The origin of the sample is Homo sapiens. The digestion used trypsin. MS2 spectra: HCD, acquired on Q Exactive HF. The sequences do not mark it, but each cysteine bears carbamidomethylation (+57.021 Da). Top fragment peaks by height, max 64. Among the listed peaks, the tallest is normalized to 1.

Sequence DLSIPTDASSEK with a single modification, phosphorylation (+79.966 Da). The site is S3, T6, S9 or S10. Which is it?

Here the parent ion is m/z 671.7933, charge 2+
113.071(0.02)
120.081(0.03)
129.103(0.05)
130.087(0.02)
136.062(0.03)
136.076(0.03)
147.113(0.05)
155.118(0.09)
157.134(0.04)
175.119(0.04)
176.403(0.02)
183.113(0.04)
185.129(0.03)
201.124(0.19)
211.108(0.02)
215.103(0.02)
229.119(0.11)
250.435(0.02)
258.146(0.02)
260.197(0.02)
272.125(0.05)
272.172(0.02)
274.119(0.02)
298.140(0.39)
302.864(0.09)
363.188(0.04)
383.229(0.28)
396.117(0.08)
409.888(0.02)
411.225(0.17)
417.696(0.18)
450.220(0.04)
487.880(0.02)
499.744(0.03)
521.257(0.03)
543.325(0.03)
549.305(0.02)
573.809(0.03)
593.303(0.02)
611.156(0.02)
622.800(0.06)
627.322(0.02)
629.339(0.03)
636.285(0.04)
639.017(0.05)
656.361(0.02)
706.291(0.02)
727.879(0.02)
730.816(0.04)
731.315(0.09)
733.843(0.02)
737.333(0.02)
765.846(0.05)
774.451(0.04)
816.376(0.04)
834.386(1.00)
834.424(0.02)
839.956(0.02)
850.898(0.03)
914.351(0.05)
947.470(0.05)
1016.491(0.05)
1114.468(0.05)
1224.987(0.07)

With the modification on S3 there is a fit to b3 at 396.117, y8^2 at 417.696 and y8 at 834.386; with it on T6 there is not. A modification at S3 accounts for b3 at 396.117, y8^2 at 417.696 and y8 at 834.386, whereas one at S9 does not. Looking at b3 at 396.117, y8^2 at 417.696 and y8 at 834.386, the match is with S3, not with S10. The site is S3, and the peptide is written DLS[Phospho]IPTDASSEK.

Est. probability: 99%
Fragment annotation:
y1-18: 129.103
y1-17: 130.087
y1: 147.113
a2: 201.124
b2-18: 211.108
b2: 229.119
y2-18: 258.146
b3-98: 298.140
y3: 363.188
b3: 396.117
b4-98: 411.225
y8^2: 417.696
y4: 450.220
y5: 521.257
prec-98^2: 622.800
y6: 636.285
y7: 737.333
y8-18: 816.376
y8: 834.386
y9: 947.470
y10-98: 1016.491
y10: 1114.468